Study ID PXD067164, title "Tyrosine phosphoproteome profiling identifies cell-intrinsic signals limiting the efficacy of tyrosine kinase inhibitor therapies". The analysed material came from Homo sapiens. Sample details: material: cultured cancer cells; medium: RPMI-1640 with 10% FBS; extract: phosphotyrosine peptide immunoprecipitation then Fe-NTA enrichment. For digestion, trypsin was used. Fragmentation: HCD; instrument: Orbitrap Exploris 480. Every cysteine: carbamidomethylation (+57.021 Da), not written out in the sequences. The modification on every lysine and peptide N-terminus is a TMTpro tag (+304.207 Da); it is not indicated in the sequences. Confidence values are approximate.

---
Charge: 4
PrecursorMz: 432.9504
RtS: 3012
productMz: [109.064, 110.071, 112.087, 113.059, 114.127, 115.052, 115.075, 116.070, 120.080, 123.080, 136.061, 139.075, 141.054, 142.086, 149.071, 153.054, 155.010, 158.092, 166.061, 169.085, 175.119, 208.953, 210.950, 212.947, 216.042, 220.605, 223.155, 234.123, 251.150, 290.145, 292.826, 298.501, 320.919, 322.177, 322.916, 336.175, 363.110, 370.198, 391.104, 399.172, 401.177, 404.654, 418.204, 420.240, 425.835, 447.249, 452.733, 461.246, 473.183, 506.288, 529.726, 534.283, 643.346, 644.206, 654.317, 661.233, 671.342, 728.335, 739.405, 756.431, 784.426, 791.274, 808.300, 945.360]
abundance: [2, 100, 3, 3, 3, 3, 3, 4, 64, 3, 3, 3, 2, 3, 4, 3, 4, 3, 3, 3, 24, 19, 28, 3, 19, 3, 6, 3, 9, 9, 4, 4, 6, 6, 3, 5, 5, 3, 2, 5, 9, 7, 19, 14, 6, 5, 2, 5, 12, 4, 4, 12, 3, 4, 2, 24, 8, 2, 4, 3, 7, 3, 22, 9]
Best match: DNHLHFY[+79.9663]QDR, 99%
Modified residues: phosphorylation on Y7 | Molecular formula: C67[13C]7H107N20[15N]2O24P | Monoisotopic mass: 1727.7742 Da | Precursor error: -1.0 ppm | Matched intensity: 74% | Source protein: Actin filament-associated protein 1-like 2 (AFAP1L2, Q8N4X5) | Residues the ladder does not order: none
Labelled peaks: 110.071 imm H | 112.087 imm R-NH3 | 120.080 imm F | 158.092 y1-NH3 | 175.119 y1 | 216.042 imm Y(ph) | 223.155 int. HL-CO | 251.150 int. HL | 290.145 y2 | 336.175 b3^2 | 363.110 int. FY[+79.9663]-CO | 391.104 int. FY[+79.9663] | 399.172 y8^3 | 401.177 y3-NH3 | 404.654 y5^2 | 418.204 y3 | 420.240 b1 | 452.733 b5-NH3^2 | 461.246 b5^2 | 473.183 y6^2 | 506.288 a2 | 529.726 y7^2 | 534.283 b2 | 643.346 a3 | 644.206 y4-NH3 | 654.317 b3-NH3 | 661.233 y4 | 671.342 b3 | 756.431 a4 | 784.426 b4 | 791.274 y5-NH3 | 808.300 y5 | 945.360 y6